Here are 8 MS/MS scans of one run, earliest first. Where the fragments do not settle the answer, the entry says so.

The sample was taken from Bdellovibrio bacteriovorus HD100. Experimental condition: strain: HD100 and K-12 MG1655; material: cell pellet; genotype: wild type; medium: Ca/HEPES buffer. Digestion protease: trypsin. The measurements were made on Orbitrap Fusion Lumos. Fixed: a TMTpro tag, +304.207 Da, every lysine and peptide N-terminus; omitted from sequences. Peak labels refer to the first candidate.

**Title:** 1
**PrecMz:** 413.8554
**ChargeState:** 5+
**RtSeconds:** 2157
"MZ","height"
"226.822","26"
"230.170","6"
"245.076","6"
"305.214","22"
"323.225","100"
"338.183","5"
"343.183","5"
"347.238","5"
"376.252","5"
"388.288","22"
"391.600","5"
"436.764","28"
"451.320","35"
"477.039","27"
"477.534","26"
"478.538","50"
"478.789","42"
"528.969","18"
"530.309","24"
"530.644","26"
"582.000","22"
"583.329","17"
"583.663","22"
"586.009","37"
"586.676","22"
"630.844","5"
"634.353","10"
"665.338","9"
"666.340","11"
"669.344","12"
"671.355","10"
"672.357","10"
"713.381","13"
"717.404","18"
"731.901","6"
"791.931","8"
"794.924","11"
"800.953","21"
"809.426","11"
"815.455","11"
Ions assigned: none
Leading candidate: not identified
Observed mass: 2064.241 Da

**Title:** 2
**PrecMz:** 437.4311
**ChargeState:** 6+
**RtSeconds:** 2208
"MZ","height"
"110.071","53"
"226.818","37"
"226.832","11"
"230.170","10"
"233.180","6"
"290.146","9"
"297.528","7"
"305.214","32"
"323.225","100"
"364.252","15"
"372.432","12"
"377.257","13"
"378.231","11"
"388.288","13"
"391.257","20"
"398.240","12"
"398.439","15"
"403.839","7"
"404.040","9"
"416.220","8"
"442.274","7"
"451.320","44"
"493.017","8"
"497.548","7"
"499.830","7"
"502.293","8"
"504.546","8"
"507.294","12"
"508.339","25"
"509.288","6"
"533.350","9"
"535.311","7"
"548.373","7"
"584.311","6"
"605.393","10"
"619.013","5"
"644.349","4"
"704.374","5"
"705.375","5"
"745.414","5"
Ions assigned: none
Leading candidate: no peptide assigned
Observed mass: 2618.543 Da

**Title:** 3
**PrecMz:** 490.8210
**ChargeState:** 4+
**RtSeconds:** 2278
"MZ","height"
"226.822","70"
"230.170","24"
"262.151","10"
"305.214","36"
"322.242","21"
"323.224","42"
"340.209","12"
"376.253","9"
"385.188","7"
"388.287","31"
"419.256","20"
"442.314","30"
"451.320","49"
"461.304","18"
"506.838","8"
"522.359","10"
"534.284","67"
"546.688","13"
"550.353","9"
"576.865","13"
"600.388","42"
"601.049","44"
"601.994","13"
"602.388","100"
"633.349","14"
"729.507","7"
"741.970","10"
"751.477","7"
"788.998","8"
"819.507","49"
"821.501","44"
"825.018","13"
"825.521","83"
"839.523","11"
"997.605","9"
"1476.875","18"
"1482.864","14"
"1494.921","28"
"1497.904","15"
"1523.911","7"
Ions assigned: none
Leading candidate: none found
Observed mass: 1959.255 Da

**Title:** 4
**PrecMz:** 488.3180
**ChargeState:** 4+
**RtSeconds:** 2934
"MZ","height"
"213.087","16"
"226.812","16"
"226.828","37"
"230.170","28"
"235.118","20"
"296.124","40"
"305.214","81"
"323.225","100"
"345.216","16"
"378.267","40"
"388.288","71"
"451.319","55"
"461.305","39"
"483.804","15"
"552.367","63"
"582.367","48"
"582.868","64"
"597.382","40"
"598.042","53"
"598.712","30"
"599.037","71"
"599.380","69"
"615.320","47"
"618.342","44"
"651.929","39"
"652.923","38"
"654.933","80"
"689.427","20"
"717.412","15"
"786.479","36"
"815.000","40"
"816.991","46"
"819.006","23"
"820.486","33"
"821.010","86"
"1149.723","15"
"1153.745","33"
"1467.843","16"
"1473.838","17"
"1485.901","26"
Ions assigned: none
Leading candidate: not identified
Observed mass: 1949.243 Da

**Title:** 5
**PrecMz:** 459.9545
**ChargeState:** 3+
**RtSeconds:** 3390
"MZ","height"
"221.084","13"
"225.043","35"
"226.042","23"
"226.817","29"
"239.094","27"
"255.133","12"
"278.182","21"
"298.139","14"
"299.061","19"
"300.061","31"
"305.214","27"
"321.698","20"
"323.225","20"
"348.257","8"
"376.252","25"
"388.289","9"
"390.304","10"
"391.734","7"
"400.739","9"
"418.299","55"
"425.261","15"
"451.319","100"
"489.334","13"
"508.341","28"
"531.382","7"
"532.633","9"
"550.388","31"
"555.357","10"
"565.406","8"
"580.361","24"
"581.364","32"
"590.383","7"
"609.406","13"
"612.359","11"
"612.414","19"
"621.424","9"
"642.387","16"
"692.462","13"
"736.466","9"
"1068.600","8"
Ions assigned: none
Leading candidate: unknown
Observed mass: 1376.842 Da

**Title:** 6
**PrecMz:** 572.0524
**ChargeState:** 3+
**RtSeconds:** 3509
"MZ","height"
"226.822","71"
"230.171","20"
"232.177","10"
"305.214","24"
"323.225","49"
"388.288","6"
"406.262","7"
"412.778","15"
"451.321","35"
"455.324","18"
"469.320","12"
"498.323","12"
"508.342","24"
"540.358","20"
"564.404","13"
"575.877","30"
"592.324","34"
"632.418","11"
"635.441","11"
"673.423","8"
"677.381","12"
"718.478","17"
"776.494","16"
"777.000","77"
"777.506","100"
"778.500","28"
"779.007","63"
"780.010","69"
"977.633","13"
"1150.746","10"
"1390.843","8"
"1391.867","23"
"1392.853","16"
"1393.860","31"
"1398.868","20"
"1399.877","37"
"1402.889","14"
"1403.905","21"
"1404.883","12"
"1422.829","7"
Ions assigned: 451.321 -> y1, 564.404 -> y2, 635.441 -> y3, 977.633 -> y7, 412.778 -> b2++, 469.320 -> b3++, 540.358 -> b5++, 1150.746 -> b6, 575.877 -> b6++, 632.418 -> b7++, 305.214 -> whole tag
Leading candidate: KSIAAAIK (fairly confident)
Chemical formula: C60[13C]21H143N13[15N]6O19; Monoisotopic mass: 1713.1334 Da; Explained intensity: 19%; Observed mass: 1713.135 Da

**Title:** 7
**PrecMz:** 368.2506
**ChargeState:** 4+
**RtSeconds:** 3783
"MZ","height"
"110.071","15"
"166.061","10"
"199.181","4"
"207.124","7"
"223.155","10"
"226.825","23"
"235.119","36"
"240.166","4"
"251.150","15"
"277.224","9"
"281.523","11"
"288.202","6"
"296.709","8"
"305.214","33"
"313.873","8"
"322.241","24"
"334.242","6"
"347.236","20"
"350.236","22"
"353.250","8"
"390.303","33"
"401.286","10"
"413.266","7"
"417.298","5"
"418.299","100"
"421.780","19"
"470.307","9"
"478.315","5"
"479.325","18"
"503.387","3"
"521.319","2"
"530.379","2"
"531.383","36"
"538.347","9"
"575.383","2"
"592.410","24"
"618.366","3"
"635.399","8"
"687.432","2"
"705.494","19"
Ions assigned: none
Leading candidate: no peptide assigned
Observed mass: 1468.973 Da

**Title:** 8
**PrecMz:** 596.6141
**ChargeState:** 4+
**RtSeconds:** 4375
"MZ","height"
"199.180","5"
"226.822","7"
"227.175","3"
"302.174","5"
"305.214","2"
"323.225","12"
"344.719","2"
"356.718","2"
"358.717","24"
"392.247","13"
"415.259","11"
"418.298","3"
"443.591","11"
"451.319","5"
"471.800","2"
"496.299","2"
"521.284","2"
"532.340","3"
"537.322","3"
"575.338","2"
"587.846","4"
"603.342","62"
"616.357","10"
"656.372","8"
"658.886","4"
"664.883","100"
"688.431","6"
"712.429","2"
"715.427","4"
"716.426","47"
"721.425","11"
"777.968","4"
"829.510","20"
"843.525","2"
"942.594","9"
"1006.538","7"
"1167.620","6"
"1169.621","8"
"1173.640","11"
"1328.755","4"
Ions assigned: 451.319 -> y1, 1328.755 -> y9, 664.883 -> y9++, 443.591 -> y9+++, 721.425 -> y10++, 777.968 -> y11++, 392.247 -> b1, 829.510 -> b5, 415.259 -> b5++, 942.594 -> b6, 471.800 -> b6++, 656.372 -> y9-NH3++, 712.429 -> y10-H2O++, 532.340 -> a3, 199.180 -> internal II-CO, 227.175 -> internal II, 305.214 -> whole tag
Leading candidate: SAPLRIIGTFIVGRM[Oxidation]K (doubtful)
Observed mass: 2382.427 Da